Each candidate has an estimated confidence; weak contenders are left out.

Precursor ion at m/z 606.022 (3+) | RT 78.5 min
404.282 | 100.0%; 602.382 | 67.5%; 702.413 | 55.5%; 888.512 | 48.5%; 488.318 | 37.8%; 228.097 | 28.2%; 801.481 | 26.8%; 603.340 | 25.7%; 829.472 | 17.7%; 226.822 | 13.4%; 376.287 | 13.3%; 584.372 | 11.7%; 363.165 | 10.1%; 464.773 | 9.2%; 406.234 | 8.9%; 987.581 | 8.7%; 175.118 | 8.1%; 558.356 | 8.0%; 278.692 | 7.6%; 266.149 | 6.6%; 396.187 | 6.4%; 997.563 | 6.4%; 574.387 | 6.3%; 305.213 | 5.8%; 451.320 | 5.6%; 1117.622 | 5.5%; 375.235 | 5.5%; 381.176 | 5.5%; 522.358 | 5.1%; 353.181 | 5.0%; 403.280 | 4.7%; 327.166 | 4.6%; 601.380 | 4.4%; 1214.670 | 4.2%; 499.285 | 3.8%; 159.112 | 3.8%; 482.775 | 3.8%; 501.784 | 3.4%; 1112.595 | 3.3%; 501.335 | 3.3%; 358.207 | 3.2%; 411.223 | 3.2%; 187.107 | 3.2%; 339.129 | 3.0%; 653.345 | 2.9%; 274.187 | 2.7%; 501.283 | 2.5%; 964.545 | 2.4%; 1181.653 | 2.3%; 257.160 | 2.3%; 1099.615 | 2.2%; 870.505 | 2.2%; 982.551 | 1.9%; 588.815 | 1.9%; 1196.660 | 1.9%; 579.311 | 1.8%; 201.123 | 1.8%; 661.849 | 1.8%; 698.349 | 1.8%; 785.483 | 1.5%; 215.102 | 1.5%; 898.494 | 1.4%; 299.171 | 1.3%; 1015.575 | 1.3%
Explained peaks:
| m/z | ion |
|---|---|
| 404.282 | b1 |
| 602.382 | b3 |
| 702.413 | y6 |
| 888.512 | y8 |
| 488.318 | y4 |
| 228.097 | int P[Oxidation]N |
| 801.481 | y7 |
| 603.340 | y5 |
| 829.472 | b5 |
| 376.287 | a1 |
| 584.372 | b3-18 |
| 987.581 | y9 |
| 175.118 | y1 |
| 997.563 | b7-18 |
| 574.387 | a3 |
| 305.213 | tag ion |
| 375.235 | y3 |
| 327.166 | int P[Oxidation]NV |
| 1214.670 | y11 |
| 159.112 | int VS-28 |
| 501.335 | b2 |
| 358.207 | y3-17 |
| 187.107 | int VS |
| 274.187 | y2 |
| 257.160 | y2-17 |
| 870.505 | y8-18 |
| 1196.660 | y11-18 |
| 201.123 | int TV |
| 215.102 | int TP[Oxidation] |
| 1015.575 | b7 |
ID: [TMTpro]-VPTP[Oxidation]NVSVVDLTVR
Estimated confidence: favoured
Other contenders: none

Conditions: Cleaved with trypsin. Instrument of acquisition: Orbitrap Fusion Lumos.